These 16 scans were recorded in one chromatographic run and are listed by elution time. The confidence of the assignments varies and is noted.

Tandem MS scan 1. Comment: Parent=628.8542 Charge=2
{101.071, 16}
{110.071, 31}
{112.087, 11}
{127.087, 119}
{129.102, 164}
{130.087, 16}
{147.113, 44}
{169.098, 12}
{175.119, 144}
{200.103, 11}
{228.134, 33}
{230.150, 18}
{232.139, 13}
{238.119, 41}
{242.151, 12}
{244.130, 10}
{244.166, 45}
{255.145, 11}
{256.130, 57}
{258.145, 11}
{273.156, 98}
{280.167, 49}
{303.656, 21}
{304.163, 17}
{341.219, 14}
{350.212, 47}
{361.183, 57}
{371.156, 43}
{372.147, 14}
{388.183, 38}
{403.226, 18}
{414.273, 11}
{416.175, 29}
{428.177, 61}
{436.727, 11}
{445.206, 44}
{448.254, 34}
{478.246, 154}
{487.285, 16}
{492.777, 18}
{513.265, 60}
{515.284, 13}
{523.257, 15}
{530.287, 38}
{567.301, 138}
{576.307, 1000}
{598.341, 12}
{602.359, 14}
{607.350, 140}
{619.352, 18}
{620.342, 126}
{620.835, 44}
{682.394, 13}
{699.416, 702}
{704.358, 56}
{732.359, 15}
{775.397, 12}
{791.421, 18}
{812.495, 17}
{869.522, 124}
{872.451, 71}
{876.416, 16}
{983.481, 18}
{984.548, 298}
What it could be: {"TK(carb)DGIPAKVER": 0.50, "(carb)-TKDGIPAKVER": 0.40}
The fragments leave the site open.
Labelled peaks for the leading candidate: imm(R-NH3) 112.087 | internal-PA 169.098 | y1 175.119 | b2-H2O 255.145 | b2-NH3 256.130 | b2 273.156 | y2 304.163 | y6^2+ 350.212 | b3-NH3 371.156 | b3 388.183 | y3 403.226 | b4-NH3 428.177 | b4 445.206 | y9^2+ 492.777 | y5 602.359 | parent-NH3^2+ 620.342 | y6-NH3 682.394 | y6 699.416 | y7 812.495 | y8 869.522 | y9 984.548

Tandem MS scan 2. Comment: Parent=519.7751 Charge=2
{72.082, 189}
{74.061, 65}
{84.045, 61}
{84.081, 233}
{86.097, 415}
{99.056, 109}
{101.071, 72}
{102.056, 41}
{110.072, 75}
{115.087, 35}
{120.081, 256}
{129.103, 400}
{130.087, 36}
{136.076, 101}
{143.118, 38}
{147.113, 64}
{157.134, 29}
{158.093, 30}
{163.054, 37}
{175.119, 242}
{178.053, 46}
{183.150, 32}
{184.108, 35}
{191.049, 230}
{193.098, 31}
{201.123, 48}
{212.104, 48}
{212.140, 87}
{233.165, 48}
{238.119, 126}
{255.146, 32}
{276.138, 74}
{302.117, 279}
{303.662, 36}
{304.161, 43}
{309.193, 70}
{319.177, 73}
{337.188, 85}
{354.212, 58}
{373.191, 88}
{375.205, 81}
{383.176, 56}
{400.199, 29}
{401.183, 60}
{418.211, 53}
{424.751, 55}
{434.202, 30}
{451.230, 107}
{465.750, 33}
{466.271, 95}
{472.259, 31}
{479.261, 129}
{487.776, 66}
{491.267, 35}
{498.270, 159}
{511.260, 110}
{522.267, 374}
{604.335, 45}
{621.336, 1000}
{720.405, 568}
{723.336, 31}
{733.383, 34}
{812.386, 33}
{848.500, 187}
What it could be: {"(carb)-M(ox)KVVAFER": 0.90}
Intensity explained: 58%
Labelled peaks: imm(V) 72.082 | imm(E-H2O) 84.045 | imm(K-NH3) 84.081 | imm(E) 102.056 | imm(F) 120.081 | y1-NH3 158.093 | a1 163.054 | y1 175.119 | b1 191.049 | b2-CH4SO 255.146 | b2-NH3 302.117 | y2 304.161 | b3-CH4SO 354.212 | b3-H2O 400.199 | b3-NH3 401.183 | b3 418.211 | y7^2+ 424.751 | y3-NH3 434.202 | y3 451.230 | parent-CH4SO^2+ 487.776 | parent-NH3^2+ 511.260 | y4 522.267 | y5 621.336 | y6 720.405 | y7 848.500

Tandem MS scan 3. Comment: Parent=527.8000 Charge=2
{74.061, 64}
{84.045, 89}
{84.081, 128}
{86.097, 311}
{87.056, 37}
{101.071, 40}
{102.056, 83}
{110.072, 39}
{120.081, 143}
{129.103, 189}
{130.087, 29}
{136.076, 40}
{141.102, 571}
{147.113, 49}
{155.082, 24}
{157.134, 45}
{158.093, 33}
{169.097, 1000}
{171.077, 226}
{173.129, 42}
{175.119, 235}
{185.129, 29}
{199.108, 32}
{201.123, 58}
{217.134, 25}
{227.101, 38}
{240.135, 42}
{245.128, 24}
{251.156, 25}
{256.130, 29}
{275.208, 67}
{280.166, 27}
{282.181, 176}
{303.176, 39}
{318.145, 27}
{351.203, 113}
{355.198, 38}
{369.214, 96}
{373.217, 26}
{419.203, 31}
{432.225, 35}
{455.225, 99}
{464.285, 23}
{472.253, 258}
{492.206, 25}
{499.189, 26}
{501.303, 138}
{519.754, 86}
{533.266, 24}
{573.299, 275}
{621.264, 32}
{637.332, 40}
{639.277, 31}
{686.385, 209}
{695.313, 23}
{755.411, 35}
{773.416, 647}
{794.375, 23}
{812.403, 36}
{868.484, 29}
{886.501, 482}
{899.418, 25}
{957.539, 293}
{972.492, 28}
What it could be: unidentified

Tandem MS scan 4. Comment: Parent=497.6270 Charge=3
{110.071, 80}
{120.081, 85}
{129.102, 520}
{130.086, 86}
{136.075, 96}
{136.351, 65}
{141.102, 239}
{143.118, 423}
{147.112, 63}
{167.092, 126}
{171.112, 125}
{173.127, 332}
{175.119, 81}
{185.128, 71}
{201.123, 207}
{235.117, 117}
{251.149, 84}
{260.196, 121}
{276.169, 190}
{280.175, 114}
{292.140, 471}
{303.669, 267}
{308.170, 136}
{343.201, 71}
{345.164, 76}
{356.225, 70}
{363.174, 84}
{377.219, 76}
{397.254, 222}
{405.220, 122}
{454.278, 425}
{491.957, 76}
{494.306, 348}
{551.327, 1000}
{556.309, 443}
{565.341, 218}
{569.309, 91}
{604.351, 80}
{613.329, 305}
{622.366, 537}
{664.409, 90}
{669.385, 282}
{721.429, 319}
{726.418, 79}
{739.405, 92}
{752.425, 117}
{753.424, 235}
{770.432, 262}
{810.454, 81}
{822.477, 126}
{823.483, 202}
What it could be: {"KAVEAGLTVAPH(cam)IK": 0.65, "other": 0.35}
Labelled peaks: imm(H) 110.071 | y1-H2O 129.102 | y1-NH3 130.086 | b3-H2O^2+ 141.102 | internal-AV-CO 143.118 | y1 147.112 | internal-AV 171.112 | internal-TV-CO 173.127 | internal-TV 201.123 | y2 260.196 | y4^2+ 276.169 | internal-H(cam)I-CO 280.175 | internal-PH(cam) 292.140 | internal-H(cam)I 308.170 | internal-APH(cam) 363.174 | internal-PH(cam)I 405.220 | y3 454.278 | parent-NH3^3+ 491.957 | y4 551.327 | b6 556.309 | y5 622.366 | b7 669.385 | y6 721.429 | b8-H2O 752.425 | b8-NH3 753.424 | b8 770.432 | y7 822.477

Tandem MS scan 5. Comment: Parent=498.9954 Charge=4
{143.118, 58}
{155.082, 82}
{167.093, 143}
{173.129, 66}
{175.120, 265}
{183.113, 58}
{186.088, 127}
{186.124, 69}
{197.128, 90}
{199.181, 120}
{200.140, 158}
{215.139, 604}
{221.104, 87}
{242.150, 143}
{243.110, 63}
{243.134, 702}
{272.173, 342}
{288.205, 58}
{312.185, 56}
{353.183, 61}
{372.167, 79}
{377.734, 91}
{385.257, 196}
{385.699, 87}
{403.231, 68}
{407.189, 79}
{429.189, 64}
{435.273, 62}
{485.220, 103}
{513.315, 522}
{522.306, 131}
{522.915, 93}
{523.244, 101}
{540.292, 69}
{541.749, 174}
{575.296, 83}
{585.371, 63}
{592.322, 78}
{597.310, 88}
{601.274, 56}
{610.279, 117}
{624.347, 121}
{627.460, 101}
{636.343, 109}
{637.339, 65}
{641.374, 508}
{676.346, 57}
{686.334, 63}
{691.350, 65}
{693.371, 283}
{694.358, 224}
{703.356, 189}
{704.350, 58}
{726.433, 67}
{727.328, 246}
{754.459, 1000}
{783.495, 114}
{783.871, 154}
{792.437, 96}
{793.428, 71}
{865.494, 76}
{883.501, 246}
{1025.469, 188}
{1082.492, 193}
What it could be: {"AGANLISFHPEGSDH(cam)IDR": 0.20, "AGANLISFHPEGSD(cam)HIDR": 0.10, "AGANLISFHPE(cam)GSDHIDR": 0.10, "other": 0.60}
The fragments leave the site open.
Labelled peaks for the leading candidate: y1 175.120 | y3 403.231 | y10^3+ 407.189 | y12^3+ 485.220 | b6-H2O 522.306 | y13^3+ 522.915 | y9^2+ 541.749 | y4 597.310 | y10-H2O^2+ 601.274 | y10^2+ 610.279 | y12^2+ 727.328 | y13^2+ 783.871 | y9 1082.492

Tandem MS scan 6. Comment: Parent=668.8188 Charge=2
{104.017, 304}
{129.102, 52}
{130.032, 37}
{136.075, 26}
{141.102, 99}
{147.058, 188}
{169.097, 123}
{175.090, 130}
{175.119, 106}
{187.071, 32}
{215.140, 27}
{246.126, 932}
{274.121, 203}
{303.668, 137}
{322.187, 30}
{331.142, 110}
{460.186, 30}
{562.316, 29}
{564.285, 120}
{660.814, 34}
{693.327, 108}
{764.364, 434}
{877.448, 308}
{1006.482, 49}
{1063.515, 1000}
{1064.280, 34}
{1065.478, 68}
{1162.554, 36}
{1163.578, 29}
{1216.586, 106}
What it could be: {"C(pam)VGELAENQFR": 0.70, "other": 0.30}
Labelled peaks: a1 147.058 | y1 175.119 | internal-GE 187.071 | a2 246.126 | b2 274.121 | y2 322.187 | b3 331.142 | b4 460.186 | y4 564.285 | y5 693.327 | y6 764.364 | y7 877.448 | y8 1006.482 | y9 1063.515

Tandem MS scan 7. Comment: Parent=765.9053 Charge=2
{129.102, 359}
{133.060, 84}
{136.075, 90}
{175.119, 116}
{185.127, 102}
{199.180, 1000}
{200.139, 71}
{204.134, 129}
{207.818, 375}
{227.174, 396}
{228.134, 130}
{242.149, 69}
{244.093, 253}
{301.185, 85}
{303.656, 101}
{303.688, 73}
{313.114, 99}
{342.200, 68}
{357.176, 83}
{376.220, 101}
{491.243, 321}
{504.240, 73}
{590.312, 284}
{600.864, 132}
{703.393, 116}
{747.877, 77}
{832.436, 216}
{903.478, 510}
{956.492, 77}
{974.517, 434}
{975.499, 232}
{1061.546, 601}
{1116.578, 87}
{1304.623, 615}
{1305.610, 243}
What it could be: unknown

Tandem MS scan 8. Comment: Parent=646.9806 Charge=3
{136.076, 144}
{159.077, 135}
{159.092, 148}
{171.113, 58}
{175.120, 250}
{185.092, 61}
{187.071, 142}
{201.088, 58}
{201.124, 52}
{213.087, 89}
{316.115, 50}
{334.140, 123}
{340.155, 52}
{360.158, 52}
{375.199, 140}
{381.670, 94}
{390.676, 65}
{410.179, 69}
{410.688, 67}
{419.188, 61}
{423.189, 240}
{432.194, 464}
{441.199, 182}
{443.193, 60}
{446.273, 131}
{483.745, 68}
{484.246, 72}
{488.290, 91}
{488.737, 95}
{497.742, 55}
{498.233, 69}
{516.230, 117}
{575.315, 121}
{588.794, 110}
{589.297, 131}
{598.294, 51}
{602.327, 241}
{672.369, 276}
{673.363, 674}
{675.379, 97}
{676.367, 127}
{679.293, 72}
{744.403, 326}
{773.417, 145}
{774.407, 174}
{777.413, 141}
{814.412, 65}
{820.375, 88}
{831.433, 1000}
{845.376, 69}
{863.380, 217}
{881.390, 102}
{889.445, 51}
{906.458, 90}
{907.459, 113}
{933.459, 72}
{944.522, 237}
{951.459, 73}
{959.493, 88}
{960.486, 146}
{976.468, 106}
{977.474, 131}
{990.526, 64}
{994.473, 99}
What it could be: {"LGEEAPDFTAETTEGTIR at M+2": 0.90}
Intensity explained: 12%
Labelled peaks: b2 171.113 | y1 175.120 | y4 446.273 | y5 575.315 | y6 676.367 | y7 777.413 | y8 906.458 | y8 13C 907.459 | y9-H2O 959.493

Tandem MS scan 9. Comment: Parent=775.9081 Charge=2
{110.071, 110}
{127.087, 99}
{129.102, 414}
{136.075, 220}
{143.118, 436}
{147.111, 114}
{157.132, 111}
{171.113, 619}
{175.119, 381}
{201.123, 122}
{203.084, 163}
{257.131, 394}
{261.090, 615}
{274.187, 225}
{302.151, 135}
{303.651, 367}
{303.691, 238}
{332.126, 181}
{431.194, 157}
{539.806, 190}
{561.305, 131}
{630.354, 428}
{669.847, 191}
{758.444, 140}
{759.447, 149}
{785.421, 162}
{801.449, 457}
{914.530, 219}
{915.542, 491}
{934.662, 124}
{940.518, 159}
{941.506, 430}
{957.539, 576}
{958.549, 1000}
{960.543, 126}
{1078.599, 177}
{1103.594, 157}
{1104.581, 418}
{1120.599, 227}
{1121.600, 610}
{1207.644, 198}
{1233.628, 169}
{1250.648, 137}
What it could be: {"VAMEYGVK(carb)NLEVR": 0.90}
Intensity explained: 36%
Labelled peaks: imm(Y) 136.075 | a2 143.118 | b2 171.113 | y1 175.119 | y2 274.187 | b3 302.151 | internal-AME 332.126 | b4 431.194 | y5 630.354 | y6 801.449 | y8-NH3 940.518 | y8 957.539 | y9-NH3 1103.594 | y9 1120.599

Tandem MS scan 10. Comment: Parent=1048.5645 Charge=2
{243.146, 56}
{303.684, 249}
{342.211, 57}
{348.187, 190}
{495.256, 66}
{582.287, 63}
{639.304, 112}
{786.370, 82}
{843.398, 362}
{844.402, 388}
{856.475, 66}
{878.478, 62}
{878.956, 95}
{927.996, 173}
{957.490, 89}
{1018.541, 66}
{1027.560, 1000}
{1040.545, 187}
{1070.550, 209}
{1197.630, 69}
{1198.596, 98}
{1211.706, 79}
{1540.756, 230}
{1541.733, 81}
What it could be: {"(carb)-KAVSKGDAVQLIGFGSFGSGK": 0.50, "K(carb)AVSKGDAVQLIGFGSFGSGK": 0.35, "other": 0.15}
The fragments leave the site open.
Labelled peaks for the leading candidate: b2 243.146 | b3 342.211 | y4 348.187 | y5 495.256 | y6 582.287 | y7 639.304 | y8 786.370 | y9 843.398 | y9 13C 844.402 | b10 1027.560 | y12 1197.630

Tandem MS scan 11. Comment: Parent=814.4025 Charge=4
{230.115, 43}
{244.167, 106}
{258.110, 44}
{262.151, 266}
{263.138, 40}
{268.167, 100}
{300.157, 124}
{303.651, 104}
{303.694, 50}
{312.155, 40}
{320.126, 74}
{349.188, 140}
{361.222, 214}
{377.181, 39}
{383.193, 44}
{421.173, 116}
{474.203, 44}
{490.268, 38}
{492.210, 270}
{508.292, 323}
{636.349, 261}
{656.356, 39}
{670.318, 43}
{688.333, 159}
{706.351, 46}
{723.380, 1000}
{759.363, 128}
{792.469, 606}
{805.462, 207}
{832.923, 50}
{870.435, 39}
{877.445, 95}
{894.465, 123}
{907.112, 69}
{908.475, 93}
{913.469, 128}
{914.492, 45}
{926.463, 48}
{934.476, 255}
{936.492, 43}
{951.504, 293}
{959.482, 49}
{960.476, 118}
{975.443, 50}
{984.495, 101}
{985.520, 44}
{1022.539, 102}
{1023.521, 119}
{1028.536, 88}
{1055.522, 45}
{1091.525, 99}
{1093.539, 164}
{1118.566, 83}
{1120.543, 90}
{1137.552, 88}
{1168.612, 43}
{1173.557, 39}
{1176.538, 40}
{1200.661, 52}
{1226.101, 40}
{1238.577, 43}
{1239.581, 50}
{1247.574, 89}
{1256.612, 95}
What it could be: {"ATGFDPVAAEGGSASVEKIEAAADTGKSQFVSR at M+1": 0.90}
Intensity explained: 45%
Labelled peaks: b3 230.115 | internal-AEG 258.110 | y2 262.151 | internal-PVA 268.167 | internal-DPV 312.155 | internal-GFD 320.126 | a4 349.188 | y3 361.222 | b4 377.181 | internal-DPVA 383.193 | internal-TGFD 421.173 | b5-H2O 474.203 | b5 492.210 | y4 508.292 | y5 636.349 | b7-H2O 670.318 | b7 688.333 | y6-NH3 706.351 | y6 723.380 | b8 759.363 | b25^2+ 1173.557

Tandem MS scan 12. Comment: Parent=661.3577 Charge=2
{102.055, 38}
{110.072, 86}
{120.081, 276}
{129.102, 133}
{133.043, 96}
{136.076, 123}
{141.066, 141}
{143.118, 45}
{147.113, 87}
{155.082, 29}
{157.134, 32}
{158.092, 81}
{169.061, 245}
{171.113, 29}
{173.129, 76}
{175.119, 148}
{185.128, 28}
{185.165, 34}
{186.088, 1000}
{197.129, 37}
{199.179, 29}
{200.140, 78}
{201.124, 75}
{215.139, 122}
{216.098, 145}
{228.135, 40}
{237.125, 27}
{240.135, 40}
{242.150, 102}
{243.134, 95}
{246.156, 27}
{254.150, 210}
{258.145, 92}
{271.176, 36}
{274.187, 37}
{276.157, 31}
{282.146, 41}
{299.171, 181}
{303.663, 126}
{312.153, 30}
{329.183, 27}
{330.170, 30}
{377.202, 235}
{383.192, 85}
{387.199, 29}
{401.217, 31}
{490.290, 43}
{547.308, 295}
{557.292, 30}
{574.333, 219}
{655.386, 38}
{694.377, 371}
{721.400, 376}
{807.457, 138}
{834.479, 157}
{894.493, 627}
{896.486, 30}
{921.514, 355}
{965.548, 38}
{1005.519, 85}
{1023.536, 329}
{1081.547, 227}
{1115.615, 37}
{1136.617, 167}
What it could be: {"ANLESLFGLTT(fo)K": 0.90}
Intensity explained: 62%
Labelled peaks: imm(E) 102.055 | imm(F) 120.081 | y1-H2O 129.102 | internal-GL-CO 143.118 | y1 147.113 | a2 158.092 | b2-NH3 169.061 | internal-GL 171.113 | internal-SL-CO 173.129 | b2 186.088 | internal-LT-H2O 197.129 | internal-NL-CO 200.140 | internal-SL 201.124 | internal-LT 215.139 | internal-NL 228.135 | internal-LE 243.134 | y2-H2O 258.145 | a3 271.176 | y2 276.157 | b3-NH3 282.146 | b3 299.171 | y3 377.202 | y4 490.290 | y5 547.308 | y6 694.377 | y7 807.457 | y8 894.493 | y9-H2O 1005.519 | y9 1023.536 | y10 1136.617

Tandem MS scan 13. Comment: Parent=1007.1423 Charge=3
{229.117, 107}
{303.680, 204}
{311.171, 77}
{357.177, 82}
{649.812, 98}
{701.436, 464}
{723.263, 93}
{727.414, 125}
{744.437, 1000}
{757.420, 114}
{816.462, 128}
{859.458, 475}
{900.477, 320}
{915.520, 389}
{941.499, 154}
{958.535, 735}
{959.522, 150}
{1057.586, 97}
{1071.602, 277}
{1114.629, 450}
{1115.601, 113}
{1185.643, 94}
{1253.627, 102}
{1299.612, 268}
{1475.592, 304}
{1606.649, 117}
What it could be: {"GNYGYNAATGEYVDMVEAGVVDPTK(carb)VTR": 0.40, "other": 0.60}
Labelled peaks: internal-VE 229.117 | internal-VEAG 357.177 | b7-NH3 723.263 | y6-NH3 727.414 | y6 744.437 | y7 859.458 | y8-NH3 941.499 | y8 958.535 | y9 1057.586 | y10 1114.629 | y11 1185.643 | b14 1475.592 | b15 1606.649

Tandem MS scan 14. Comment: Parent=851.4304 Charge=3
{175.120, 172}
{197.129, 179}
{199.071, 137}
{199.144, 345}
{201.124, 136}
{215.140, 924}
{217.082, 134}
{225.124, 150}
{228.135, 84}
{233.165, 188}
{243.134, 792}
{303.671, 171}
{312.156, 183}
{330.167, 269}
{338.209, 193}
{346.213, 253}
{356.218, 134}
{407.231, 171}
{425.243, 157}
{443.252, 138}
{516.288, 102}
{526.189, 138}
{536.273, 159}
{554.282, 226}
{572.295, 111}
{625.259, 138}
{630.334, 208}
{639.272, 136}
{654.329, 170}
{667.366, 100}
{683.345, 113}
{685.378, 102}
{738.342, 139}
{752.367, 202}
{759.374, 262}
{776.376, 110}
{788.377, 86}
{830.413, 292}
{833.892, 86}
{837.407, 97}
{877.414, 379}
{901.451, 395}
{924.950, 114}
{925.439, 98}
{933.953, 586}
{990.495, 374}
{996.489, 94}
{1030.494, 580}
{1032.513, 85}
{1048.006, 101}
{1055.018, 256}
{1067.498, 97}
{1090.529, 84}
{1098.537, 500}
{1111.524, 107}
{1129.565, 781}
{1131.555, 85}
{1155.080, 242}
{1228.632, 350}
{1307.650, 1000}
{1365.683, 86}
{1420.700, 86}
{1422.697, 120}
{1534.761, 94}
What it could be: {"ELLSEILSDEGHVVEAAENAQAAR at M+1": 0.99}
Intensity explained: 72%
Labelled peaks: y1 175.120 | internal-SE-H2O 199.071 | internal-VV 199.144 | internal-LS 201.124 | a2 215.140 | internal-SE 217.082 | b2-H2O 225.124 | b2 243.134 | internal-LSE-H2O 312.156 | internal-LSE 330.167 | b3-H2O 338.209 | b3 356.218 | b4-H2O 425.243 | b4 443.252 | y5 516.288 | b5-H2O 554.282 | b5 572.295 | y6 630.334 | b6-H2O 667.366 | y13^2+ 683.345 | b6 685.378 | y7 759.374 | y15^2+ 776.376 | y8 830.413 | y16^2+ 833.892 | y17^2+ 877.414 | y9 901.451 | y18-H2O^2+ 924.950 | y18-NH3^2+ 925.439 | y18^2+ 933.953 | y19^2+ 990.495 | y10 1030.494 | y20^2+ 1055.018 | y21^2+ 1098.537 | b10 1129.565 | y22^2+ 1155.080 | y12 1228.632 | y13 1365.683 | b13 1422.697

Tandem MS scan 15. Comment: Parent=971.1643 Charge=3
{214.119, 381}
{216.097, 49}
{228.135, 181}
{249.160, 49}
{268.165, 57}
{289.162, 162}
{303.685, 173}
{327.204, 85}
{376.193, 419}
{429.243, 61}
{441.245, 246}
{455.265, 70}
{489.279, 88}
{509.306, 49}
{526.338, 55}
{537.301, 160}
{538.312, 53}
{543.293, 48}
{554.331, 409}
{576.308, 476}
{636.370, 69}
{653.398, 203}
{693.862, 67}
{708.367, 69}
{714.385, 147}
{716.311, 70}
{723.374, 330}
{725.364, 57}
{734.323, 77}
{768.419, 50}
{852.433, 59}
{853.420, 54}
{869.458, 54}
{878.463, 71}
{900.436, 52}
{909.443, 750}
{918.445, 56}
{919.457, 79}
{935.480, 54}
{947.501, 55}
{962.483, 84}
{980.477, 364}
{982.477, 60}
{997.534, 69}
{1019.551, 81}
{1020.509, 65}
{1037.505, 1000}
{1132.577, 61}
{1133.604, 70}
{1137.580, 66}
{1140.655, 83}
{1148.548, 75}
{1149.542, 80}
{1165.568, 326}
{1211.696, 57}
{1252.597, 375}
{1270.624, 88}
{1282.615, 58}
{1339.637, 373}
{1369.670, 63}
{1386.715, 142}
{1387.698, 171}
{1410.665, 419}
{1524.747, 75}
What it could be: {"VNLNIVDTTTSEVIASSQGAGEFSLSNR at M+2": 0.99}
Intensity explained: 76%
Labelled peaks: b2 214.119 | internal-SQ 216.097 | internal-NL 228.135 | y2 289.162 | b3 327.204 | y3 376.193 | b4 441.245 | internal-NLNI 455.265 | y4 489.279 | a5 526.338 | b5-NH3 537.301 | b5 554.331 | y5 576.308 | b6-NH3 636.370 | b6 653.398 | y6 723.374 | b7 768.419 | y7 852.433 | y8 909.443 | y9-H2O 962.483 | y9 980.477 | y10 1037.505 | y11-NH3 1148.548 | y11-NH3 13C 1149.542 | y11 1165.568 | y12 1252.597 | b12-NH3 1270.624 | y13 1339.637 | b13-NH3 1369.670 | b13 1386.715 | y14 1410.665

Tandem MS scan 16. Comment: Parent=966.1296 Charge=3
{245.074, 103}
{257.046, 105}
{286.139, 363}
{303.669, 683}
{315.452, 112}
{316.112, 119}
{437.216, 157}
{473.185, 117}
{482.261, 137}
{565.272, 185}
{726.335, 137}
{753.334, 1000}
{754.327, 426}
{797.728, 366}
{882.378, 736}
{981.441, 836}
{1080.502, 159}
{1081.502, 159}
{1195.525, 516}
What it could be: {"DGVITVEDGKSLENELDVVEGMQFDR at M+2": 0.45, "DGVITVEDGKSLEN(deam)ELDVVEGMQFDR at M+1": 0.45}
The 1 Da shift has two readings: isotope or deamidation.
Labelled peaks for the leading candidate: internal-ED 245.074 | internal-VEG 286.139 | y3 437.216 | y4 565.272 | y6 753.334 | y7 882.378 | y8 981.441 | y9 1080.502 | y9 13C 1081.502 | y10 1195.525

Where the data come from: organism=Burkholderia sp. H5.7(2011). Conditions of this sample: strain: SRS-46; genome: SAMN08567954; material: cells; treatment: uranyl nitrate; dose: 1000 µM uranium; time: 1 day; medium: 4 M medium with 0.04% yeast extract. Proteolytic enzyme: trypsin. The instrument used was Q Exactive.